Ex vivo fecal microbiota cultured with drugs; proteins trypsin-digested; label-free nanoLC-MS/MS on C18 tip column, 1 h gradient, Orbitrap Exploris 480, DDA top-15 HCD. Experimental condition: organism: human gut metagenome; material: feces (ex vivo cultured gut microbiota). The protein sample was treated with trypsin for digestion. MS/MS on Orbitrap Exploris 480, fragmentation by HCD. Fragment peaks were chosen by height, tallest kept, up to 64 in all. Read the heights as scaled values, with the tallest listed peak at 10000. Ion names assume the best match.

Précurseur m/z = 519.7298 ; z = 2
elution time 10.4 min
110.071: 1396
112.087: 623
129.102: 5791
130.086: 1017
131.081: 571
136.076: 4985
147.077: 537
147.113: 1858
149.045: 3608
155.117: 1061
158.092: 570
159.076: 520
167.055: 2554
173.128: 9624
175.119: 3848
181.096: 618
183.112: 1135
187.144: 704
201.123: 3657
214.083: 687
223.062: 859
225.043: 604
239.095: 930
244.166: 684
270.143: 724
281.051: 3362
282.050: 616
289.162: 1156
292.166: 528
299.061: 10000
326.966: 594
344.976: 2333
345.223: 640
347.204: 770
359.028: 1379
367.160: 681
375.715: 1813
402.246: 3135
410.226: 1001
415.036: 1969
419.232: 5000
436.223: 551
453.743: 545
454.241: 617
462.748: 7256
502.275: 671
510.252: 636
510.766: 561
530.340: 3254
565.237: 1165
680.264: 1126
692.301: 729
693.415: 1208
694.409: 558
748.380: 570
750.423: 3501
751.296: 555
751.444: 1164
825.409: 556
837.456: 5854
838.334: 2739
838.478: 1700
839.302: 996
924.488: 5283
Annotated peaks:
112.087	Imm-R-NH3
158.092	y1-NH3+
173.128	a2+
175.119	y1+
183.112	b2-H2O+
201.123	b2+
270.143	b3-H2O+
565.237	y4+
680.264	y5+
751.296	y6+
838.334	y7+
Rank 1: SLSADTC(cam)ER (confident)
Explained intensity: 20%
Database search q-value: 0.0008
Residues the ladder does not order: S1-L2, T6-E8
Probably co-isolated: LSSGYKINR [z=2] - y2+ 289.162, y3+ 402.246, y4+ 530.340, y6+ 750.423, y7+ 837.456, y8+ 924.488